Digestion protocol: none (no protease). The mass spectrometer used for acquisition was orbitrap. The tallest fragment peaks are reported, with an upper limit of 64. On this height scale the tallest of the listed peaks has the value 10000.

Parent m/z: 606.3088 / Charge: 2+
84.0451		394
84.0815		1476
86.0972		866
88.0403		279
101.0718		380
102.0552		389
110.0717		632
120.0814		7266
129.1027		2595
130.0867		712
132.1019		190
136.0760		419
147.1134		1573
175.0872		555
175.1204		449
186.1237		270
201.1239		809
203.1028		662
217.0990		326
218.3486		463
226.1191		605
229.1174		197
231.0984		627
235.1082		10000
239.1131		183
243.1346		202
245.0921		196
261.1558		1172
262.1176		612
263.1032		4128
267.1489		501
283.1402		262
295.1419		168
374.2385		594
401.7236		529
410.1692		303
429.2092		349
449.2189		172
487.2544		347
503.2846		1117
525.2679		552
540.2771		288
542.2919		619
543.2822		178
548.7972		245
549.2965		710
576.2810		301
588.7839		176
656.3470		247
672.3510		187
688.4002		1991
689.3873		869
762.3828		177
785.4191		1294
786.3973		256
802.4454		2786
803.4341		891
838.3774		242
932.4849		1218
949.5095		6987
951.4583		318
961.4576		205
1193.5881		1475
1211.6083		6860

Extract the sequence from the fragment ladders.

The uncharged mass of the precursor at m/z 606.3088 (2+) is 1210.603 Da.

y series read C-terminus first; origin at water plus a proton (19.018):
y1 147.1134: +128.0956 = K
y2 261.1558: +114.0424 = N
y3 374.2385: +113.0827 = L/I
y4 503.2846: +129.0461 = E
y6 688.4002: +185.1156 = a gap, perhaps G + K
y7 802.4454: +114.0452 = N
y8 949.5095: +147.0641 = F
MH+ - last y ion: 262.10 = a gap, perhaps D + F, or M + M

Beginning at a proton (1.007), read the b ions from the N-terminus:
b2 263.1032: +262.0959 = a gap, perhaps D + F, or M + M
b3 410.1692: +147.0660 = F
b? 838.3774: +428.2082 = a stretch that the mass alone does not identify
b? 951.4583: +113.0809 = L/I
Between the last b ion and the whole peptide (MH+ - H2O): 242.14 = a gap, perhaps E + L/I, or K + N

The steps fix {262.0959}FN{185.1156}ELNK, where a mass stands for residues that they leave open. I and L are not distinguished.

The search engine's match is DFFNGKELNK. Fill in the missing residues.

Gap 262.0959 -> DF (262.095)
Gap 185.1156 -> GK (185.116)
Peptide mass: 1210.598 Da (calculated).

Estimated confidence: 0.99
Fragment assignments:
147.1134	y_1
261.1558	y_2
374.2385	y_3
503.2846	y_4
688.4002	y_6
802.4454	y_7
401.7236	y_7^2
949.5095	y_8
548.7972	y_9^2
263.1032	b_2
410.1692	b_3
838.3774	b_7
951.4583	b_8
129.1027	y_1-H2O
130.0867	y_1-NH3
785.4191	y_7-NH3
932.4849	y_8-NH3
540.2771	y_9-NH3^2
245.0921	b_2-H2O
88.0403	a_1
235.1082	a_2
1211.6083	prec
186.1237	int GK
243.1346	int EL
262.1176	int FN
429.2092	int NGKE
84.0451	immonium E-H2O
84.0815	immonium K-NH3
86.0972	immonium L/I
102.0552	immonium E
120.0814	immonium F